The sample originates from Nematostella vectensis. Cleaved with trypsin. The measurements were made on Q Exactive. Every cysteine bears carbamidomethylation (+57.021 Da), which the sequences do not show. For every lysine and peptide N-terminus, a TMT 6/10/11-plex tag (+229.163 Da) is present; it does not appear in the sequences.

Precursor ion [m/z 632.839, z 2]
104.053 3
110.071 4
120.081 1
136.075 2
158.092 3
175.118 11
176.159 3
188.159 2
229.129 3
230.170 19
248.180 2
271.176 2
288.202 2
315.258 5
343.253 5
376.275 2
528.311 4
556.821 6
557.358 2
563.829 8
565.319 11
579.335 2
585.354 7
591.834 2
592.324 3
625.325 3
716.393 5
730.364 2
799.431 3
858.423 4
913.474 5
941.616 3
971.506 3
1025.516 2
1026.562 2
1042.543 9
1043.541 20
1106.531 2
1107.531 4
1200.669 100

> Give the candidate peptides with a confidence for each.
LQNMM(ox)NLR
Reliability: fairly high

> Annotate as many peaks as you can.
104.053 = imm M, 158.092 = y1-NH3, 175.118 = y1, 230.170 = whole tag, 271.176 = y2-NH3, 288.202 = y2, 315.258 = a1, 343.253 = b1, 557.358 = a3, 585.354 = b3, 716.393 = b4, 730.364 = y6-CH4SO, 799.431 = b5-CH4SO, 858.423 = y7-CH4SO, 913.474 = b6-CH4SO, 1026.562 = b7-CH4SO

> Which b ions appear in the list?
b1, b3 and b4.